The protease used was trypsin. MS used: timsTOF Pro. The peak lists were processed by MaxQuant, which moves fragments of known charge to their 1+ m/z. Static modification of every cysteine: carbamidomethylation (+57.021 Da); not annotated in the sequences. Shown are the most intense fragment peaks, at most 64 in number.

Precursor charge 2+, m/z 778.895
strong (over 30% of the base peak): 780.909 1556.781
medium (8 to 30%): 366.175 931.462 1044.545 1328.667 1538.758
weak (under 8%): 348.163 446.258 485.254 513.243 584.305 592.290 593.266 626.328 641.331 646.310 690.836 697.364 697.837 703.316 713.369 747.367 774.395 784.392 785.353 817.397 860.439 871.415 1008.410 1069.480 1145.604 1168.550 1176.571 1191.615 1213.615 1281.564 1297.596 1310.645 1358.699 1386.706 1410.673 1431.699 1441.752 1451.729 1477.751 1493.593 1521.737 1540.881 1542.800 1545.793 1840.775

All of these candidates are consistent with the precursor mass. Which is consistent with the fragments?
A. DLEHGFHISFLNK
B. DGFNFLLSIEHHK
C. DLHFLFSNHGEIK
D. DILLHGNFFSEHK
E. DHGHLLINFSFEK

Answer: C
b and y ions matched: 4 for A, 2 for B, 15 for C, 3 for D and 3 for E.

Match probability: 99%
Explained peaks: 348.163 [b3-H2O]; 366.175 [b3]; 446.258 [y4]; 513.243 [b4]; 626.328 [b5]; 697.364 [y6]; 784.392 [y7]; 860.439 [b7]; 931.462 [y8]; 1044.545 [y9]; 1168.550 [b10]; 1191.615 [y10]; 1297.596 [b11]; 1310.645 [y11-H2O]; 1328.667 [y11]; 1410.673 [b12]; 1441.752 [y12]; 1556.781 [p]